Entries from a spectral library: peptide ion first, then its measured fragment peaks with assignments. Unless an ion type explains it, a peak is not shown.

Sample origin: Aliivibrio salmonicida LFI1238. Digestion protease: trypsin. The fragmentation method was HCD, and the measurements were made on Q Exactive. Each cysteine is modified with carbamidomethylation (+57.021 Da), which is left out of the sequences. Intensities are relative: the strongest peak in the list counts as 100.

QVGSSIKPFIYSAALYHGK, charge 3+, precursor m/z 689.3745
147.113;14 [y1]
186.123;10 [y2-H2O]
195.088;19 [int. HG]
200.139;100 [a2]
204.134;29 [y2]
210.124;22 [b2-H2O]
211.108;21 [b2-NH3]
217.133;41 [int. PF-CO]
228.134;24 [b2]
242.186;10 [int. IK]
245.128;57 [int. PF]
268.129;10 [b3-NH3]
301.129;21 [int. YH]
323.183;14 [y3-H2O]
341.193;84 [y3]
355.161;18 [b4-NH3]
358.212;28 [int. PFI]
373.223;11 [int. KPF]
441.209;12 [b5-H2O]
486.307;36 [int. IKPF]
504.256;43 [y4]
554.293;14 [b6-H2O]
617.340;28 [y5]
682.387;20 [b7-H2O]
759.414;37 [y7]
846.446;67 [y8]
919.993;13 [y17 2+]
920.493;19 [y17 2+ isotope]
927.493;28 [b9-NH3]
1009.509;57 [y9]
1040.580;16 [b10-NH3]
1122.594;12 [y10]
1366.716;53 [y12]
Estimated confidence: very high, 99%

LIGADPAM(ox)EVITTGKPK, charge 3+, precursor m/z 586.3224
129.066;6 [int. GA]
129.102;42 [y1-H2O]
130.086;11 [y1-NH3]
141.102;8 [int. PA-CO]
143.118;9 [int. IG-CO]
147.113;15 [y1]
169.097;10 [int. PA]
171.113;10 [int. IG]
186.124;18 [int. GK]
187.071;5 [int. AD]
199.180;100 [a2]
226.155;8 [y2-H2O]
227.175;21 [b2]
244.093;10 [int. GAD]
244.165;32 [y2]
277.085;4 [int. M(ox)E]
284.124;4 [int. ADP]
284.196;4 [b3]
287.171;8 [int. TGK]
316.132;12 [int. PAM(ox)]
341.146;4 [int. GADP]
429.281;8 [y4]
445.175;9 [int. PAM(ox)E]
530.329;10 [y5]
544.244;9 [int. PAM(ox)EV]
612.353;16 [y12-CH4SO 2+]
631.377;25 [y6]
635.347;4 [y12-H2O 2+]
644.352;37 [y12 2+]
657.325;4 [int. PAM(ox)EVI]
701.864;4 [y13 2+]
733.897;5 [y15-CH4SO 2+]
744.459;24 [y7]
765.896;7 [y15 2+]
766.397;7 [y15 2+ isotope]
843.529;10 [y8]
914.429;5 [b9]
972.574;13 [y9]
1119.605;7 [y10]
1287.705;5 [y12]
Estimated confidence: very high, 99%

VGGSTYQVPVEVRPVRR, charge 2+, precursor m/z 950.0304
136.075;1 [imm(Y)]
157.108;3 [y1-H2O]
158.092;2 [y1-NH3]
169.134;1 [int. VP-CO]
175.119;72 [y1]
197.129;1 [int. VP]
292.129;1 [int. YQ]
384.187;1 [b5-H2O]
510.316;1 [y4-NH3]
527.342;4 [y4]
545.827;3 [y9-NH3 2+]
554.343;3 [y9 2+]
675.306;1 [b7-H2O]
693.320;4 [b7]
749.434;1 [y12 2+]
765.486;1 [y6-NH3]
782.510;8 [y6]
790.950;1 [y13-H2O 2+]
791.453;2 [y13-NH3 2+]
792.386;6 [b8]
834.974;1 [y14-NH3 2+]
862.974;7 [b16 2+]
863.478;12 [y15-NH3 2+]
871.981;58 [y15 2+]
941.026;33 [precursor-H2O 2+]
941.522;100 [precursor-NH3 2+]
1090.649;2 [y9-NH3]
1107.671;3 [y9]
1117.555;1 [b11]
1372.725;5 [b13]
1568.839;1 [b15]
1706.934;1 [b16-H2O]
1724.945;20 [b16]
1725.948;27 [y15-NH3]
Estimated confidence: very high, 99%

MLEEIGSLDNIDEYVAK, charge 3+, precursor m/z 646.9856
136.076;67 [imm(Y)]
143.118;11 [int. IG-CO]
147.113;29 [y1]
171.113;10 [int. IG]
200.139;24 [y2-H2O]
201.123;19 [y2-NH3]
215.139;19 [int. LE-CO]
217.082;13 [int. DE-CO]
217.137;94 [a2]
218.150;55 [y2]
228.134;10 [int. NI]
229.118;21 [int. LD]
230.077;17 [int. DN]
231.098;8 [int. EE-CO]
240.134;17 [int. IGS-H2O]
241.082;13 [int. EE-H2O]
243.134;26 [int. LE]
245.077;30 [int. DE]
245.132;38 [b2]
258.145;9 [int. IGS]
259.092;32 [int. EE]
298.140;10 [int. SLD-H2O]
316.150;9 [int. SLD]
317.218;31 [y3]
343.161;10 [int. LDN]
354.166;10 [y6-NH3 2+]
372.176;33 [int. LEE]
373.174;12 [int. GSLD]
374.173;29 [b3]
408.140;44 [int. DEY]
480.281;27 [y4]
503.217;41 [b4]
507.209;13 [int. DEYV]
591.314;9 [y5-H2O]
609.324;29 [y5]
616.302;12 [b5]
724.350;100 [y6]
742.344;11 [b7-H2O]
760.354;10 [b7]
837.435;22 [y7]
951.477;16 [y8]
1049.480;16 [y9-NH3]
1066.505;20 [y9]
Estimated confidence: very high, 99%

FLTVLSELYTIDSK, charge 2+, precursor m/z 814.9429
120.081;79 [imm(F)]
129.102;10 [y1-H2O]
130.086;5 [y1-NH3]
136.076;10 [imm(Y)]
147.113;7 [y1]
173.128;33 [int. TV-CO]
183.113;7 [int. TV-H2O]
185.165;6 [int. VL-CO]
187.144;5 [int. LT-CO]
197.128;6 [int. LT-H2O]
201.123;28 [int. TV]
213.160;5 [int. VL]
215.139;14 [int. LT]
216.134;5 [y2-H2O]
217.082;8 [int. SE]
233.165;100 [a2]
234.145;33 [y2]
243.134;5 [int. EL]
261.159;65 [b2]
265.118;5 [int. YT]
296.197;14 [int. LTV-H2O]
312.155;9 [int. LSE-H2O]
314.207;11 [int. LTV]
330.165;20 [int. LSE]
331.163;4 [y3-H2O]
344.196;72 [b3-H2O]
349.171;26 [y3]
360.191;6 [int. LYT-H2O]
362.207;34 [b3]
378.201;3 [int. LYT]
433.281;5 [a4]
443.266;20 [b4-H2O]
461.275;6 [b4]
462.255;15 [y4]
493.228;9 [int. SELY]
556.349;4 [b5-H2O]
563.303;27 [y5]
726.365;25 [y6]
839.449;14 [y7]
968.493;12 [y8]
1037.512;3 [y9-H2O]
1055.524;44 [y9]
1150.598;4 [y10-H2O]
1168.609;35 [y10]
1267.676;9 [y11]
1368.725;12 [y12]
Estimated confidence: very high, 99%

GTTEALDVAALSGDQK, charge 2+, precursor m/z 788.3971
129.102;40 [y1-H2O]
130.086;16 [y1-NH3]
141.066;10 [b2-H2O]
147.113;26 [y1]
159.076;15 [b2]
185.092;23 [int. TT-H2O]
201.087;14 [int. EA]
203.102;20 [int. TT]
213.087;32 [int. TE-H2O]
231.097;47 [int. TE]
242.113;53 [b3-H2O]
242.149;10 [int. VAA]
257.160;25 [y2-H2O]
258.145;52 [y2-NH3]
260.088;9 [int. SGD]
275.171;58 [y2]
284.124;29 [int. TEA-H2O]
286.139;14 [int. DVA]
300.155;16 [int. ALD]
302.134;46 [int. TEA]
357.176;23 [int. DVAA]
371.156;30 [b4-H2O]
373.172;10 [y3-NH3]
389.167;11 [b4]
390.198;16 [y3]
442.193;34 [b5-H2O]
447.219;53 [y4]
460.203;15 [b5]
534.251;100 [y5]
555.279;18 [b6-H2O]
647.335;52 [y6]
718.372;77 [y7]
888.477;48 [y9]
1003.505;92 [y10]
1116.589;55 [y11]
1187.626;32 [y12]
Estimated confidence: very high, 99%